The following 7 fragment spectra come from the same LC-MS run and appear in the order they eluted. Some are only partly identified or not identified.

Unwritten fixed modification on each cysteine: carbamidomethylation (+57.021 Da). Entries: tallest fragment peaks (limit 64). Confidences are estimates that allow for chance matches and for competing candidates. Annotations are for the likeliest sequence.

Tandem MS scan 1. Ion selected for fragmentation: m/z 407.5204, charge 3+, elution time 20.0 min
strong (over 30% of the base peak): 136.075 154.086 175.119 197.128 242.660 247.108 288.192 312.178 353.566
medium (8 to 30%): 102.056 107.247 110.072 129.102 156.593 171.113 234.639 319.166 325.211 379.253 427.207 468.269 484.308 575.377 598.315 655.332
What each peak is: no ion series assigned
Sequences that fit: none found

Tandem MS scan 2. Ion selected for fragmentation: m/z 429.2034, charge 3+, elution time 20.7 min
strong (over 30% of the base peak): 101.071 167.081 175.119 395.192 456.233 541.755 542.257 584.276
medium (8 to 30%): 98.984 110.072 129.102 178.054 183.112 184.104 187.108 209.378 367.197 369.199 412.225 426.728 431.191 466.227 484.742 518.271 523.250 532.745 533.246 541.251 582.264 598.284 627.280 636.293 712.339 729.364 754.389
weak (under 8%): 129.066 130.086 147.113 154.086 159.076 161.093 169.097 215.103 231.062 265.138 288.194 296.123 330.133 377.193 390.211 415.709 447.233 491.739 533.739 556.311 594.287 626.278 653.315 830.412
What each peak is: no ion series assigned
Sequences that fit: unknown

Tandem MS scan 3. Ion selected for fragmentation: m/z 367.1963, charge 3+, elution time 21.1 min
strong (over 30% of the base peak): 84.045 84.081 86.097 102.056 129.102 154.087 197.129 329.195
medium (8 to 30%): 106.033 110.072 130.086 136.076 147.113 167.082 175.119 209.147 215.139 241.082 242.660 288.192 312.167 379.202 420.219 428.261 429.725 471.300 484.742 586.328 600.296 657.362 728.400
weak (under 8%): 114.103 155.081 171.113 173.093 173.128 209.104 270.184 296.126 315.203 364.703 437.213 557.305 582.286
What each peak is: {"147.113": "y(1)", "315.203": "y(3)", "471.300": "y(4)", "586.328": "y(5)", "657.362": "y(6)", "728.400": "y(7)", "364.703": "y(7)^2", "129.102": "y(1)-H2O", "130.086": "y(1)-NH3", "420.219": "y(8)-H2O^2", "484.742": "y(9)-H2O^2", "215.139": "a(2)", "84.045": "imm(E-H2O)", "84.081": "imm(K-NH3)", "86.097": "imm(L/I)", "102.056": "imm(E)"}
Sequences that fit:
  LEEAADRPAK (confidence 98%)

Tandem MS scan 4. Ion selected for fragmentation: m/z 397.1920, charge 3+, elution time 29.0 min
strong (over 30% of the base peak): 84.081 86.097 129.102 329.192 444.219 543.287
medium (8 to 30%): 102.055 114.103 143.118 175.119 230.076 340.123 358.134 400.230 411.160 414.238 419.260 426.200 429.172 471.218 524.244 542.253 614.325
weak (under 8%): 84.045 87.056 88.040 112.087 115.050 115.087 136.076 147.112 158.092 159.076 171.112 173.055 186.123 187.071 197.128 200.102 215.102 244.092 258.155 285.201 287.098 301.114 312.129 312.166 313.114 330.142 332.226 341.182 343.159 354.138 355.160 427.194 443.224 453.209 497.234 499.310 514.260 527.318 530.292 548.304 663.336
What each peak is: {"175.119": "y(1)", "329.192": "y(3)", "444.219": "y(4)", "230.076": "b(2)", "343.159": "b(3)", "158.092": "y(1)-NH3", "312.166": "y(3)-NH3", "427.194": "y(4)-NH3", "88.040": "a(1)", "86.097": "imm(L/I)", "87.056": "imm(N)", "112.087": "imm(R-NH3)"}
Sequences that fit:
  DNIAAFGGDPGR (confidence 50%)
Probable co-eluting peptide: KVDALNESGKK (3+, m/z 396.89): y(1) 147.112, y(3) 332.226, y(4) 419.260, b(5) 527.318, y(5) 548.304

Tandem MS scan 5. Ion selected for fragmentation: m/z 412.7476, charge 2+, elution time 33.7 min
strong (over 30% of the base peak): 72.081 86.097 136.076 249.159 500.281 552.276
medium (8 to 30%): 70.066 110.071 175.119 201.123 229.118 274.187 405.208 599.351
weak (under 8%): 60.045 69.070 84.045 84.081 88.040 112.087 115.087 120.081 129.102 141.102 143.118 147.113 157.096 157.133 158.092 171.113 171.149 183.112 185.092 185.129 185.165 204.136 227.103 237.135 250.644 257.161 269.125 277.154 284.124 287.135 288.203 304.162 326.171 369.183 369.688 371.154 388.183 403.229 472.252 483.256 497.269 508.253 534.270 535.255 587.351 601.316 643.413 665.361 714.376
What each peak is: no ion series assigned
Sequences that fit: not identified

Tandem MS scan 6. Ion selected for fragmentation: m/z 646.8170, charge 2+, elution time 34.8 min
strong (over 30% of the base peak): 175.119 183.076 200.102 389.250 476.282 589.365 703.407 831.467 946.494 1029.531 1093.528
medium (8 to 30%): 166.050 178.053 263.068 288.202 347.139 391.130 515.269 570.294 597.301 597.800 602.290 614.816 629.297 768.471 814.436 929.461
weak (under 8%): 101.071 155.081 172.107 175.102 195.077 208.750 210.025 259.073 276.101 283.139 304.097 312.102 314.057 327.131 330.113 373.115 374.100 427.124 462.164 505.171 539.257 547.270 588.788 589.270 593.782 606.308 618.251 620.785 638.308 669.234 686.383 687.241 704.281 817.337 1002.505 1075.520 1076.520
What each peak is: no ion series assigned
Sequences that fit: unidentified

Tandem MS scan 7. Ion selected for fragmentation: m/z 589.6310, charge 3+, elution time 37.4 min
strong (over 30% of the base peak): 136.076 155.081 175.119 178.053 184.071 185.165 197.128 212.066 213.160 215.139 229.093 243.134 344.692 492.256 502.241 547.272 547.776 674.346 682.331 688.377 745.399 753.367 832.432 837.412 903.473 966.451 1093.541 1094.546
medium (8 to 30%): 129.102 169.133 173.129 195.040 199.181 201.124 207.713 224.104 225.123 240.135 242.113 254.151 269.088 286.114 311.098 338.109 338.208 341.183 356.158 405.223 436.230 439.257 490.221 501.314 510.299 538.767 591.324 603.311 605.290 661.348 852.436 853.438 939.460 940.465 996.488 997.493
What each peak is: no ion series assigned
Sequences that fit: unknown

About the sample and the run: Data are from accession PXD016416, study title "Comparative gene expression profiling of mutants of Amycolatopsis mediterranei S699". Source organism: Amycolatopsis mediterranei S699. Experimental condition: material: cells. Cleavage enzyme: trypsin. Recorded on Q Exactive.